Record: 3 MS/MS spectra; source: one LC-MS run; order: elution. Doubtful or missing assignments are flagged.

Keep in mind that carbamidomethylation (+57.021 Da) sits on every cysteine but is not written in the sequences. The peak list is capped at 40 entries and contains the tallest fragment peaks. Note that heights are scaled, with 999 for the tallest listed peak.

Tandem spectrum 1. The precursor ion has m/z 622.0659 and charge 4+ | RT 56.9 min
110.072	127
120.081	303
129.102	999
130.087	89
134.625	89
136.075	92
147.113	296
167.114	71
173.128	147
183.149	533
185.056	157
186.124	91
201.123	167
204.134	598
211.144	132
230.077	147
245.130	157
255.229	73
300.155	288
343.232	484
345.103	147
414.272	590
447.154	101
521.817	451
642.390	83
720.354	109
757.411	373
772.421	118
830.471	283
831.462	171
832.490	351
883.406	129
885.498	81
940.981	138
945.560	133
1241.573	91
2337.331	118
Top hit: DNDFIYHDRVPDLKDLDPIGK (fairly confident, 90%)
Modified residues: none; Theoretical neutral mass: 2484.2285 Da; Precursor neutral mass: 2484.234 Da
Peak identities:
m/z 110.072: imm. H
m/z 120.081: imm. F
m/z 129.102: y1-H2O+
m/z 130.087: y1-NH3+
m/z 136.075: imm. Y
m/z 147.113: y1+
m/z 186.124: y2-H2O+
m/z 204.134: y2+
m/z 230.077: b2+
m/z 345.103: b3+
m/z 414.272: y4+
m/z 642.390: y6+
m/z 757.411: y7+
m/z 885.498: y8+
m/z 940.981: y16++

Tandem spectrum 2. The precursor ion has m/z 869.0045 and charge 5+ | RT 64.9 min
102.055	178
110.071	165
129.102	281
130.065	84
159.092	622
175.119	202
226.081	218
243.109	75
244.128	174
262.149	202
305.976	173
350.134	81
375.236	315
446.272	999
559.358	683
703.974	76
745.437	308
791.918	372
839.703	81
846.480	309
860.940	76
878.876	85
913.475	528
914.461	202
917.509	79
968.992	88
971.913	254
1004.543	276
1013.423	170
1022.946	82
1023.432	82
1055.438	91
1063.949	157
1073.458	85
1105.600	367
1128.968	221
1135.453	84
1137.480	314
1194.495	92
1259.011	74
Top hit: MTVAHM(ox)WFDNQIHEADTTENQSGVSFDKTSATWLALSR (leaning, 65%) / M(ox)TVAHMWFDNQIHEADTTENQSGVSFDKTSATWLALSR (doubtful, 25%)
These differ only in where the modification sits.
Precursor neutral mass: 4339.986 Da
Peak identities (top candidate):
m/z 102.055: imm. E
m/z 110.071: imm. H
m/z 159.092: imm. W
m/z 175.119: y1+
m/z 243.109: internal NQ
m/z 244.128: internal DK
m/z 262.149: y2+
m/z 350.134: internal SFD
m/z 375.236: y3+
m/z 446.272: y4+
m/z 559.358: y5+
m/z 745.437: y6+
m/z 791.918: y14++
m/z 846.480: y7+
m/z 860.940: y16-H2O++
m/z 878.876: b14++
m/z 913.475: y17++
m/z 917.509: y8+
m/z 968.992: y18-NH3++
m/z 971.913: b16++
m/z 1004.543: y9+
m/z 1013.423: b17-H2O++
m/z 1063.949: b18-H2O++
m/z 1105.600: y10+
m/z 1128.968: b19-NH3++
m/z 1135.453: b9+
m/z 1137.480: b19++
m/z 1194.495: b20++

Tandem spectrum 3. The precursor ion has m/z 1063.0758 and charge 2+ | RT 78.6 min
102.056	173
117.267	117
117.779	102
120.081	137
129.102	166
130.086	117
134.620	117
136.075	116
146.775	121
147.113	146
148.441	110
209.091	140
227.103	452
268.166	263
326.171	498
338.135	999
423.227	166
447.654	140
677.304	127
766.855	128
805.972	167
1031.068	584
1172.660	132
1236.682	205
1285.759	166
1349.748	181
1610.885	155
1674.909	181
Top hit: (pyro)-QPELPEVIAM(ox)LGFRLDAVK (fairly confident, 90%)
Modified residues: cyclisation to pyroglutamate on the N-terminus and oxidation on M10; Theoretical neutral mass: 2124.1289 Da; Precursor neutral mass: 2124.137 Da
Peak identities:
m/z 102.056: imm. E
m/z 120.081: imm. F
m/z 129.102: y1-H2O+
m/z 130.086: y1-NH3+
m/z 147.113: y1+
m/z 209.091: b2+
m/z 326.171: internal PEV
m/z 338.135: b3+
m/z 677.304: b6+
m/z 1031.068: p-CH4SO++
m/z 1236.682: y11+
m/z 1285.759: y12-CH4SO+
m/z 1349.748: y12+
m/z 1674.909: y15+

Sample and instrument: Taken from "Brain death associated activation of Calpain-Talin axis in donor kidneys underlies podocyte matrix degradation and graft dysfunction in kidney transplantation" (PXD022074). Sample source (organism): Homo sapiens. The study asks whether proteolytic degradation of podocyte cytoskeletal proteins in kidneys donated after brain death relates to post-transplant graft dysfunction. Pooled donor kidney biopsies from suboptimal and good outcome groups were separated by SDS-PAGE, and gel lanes were cut into slices for protein topography and migration analysis (PROTOMAP). Each pool was run in two aliquot lanes. Sample conditions: run type: fraction series; material: kidney cortex biopsy, pooled; fraction: gel slice 08. The proteins were cleaved with trypsin. The data come from Q Exactive HF.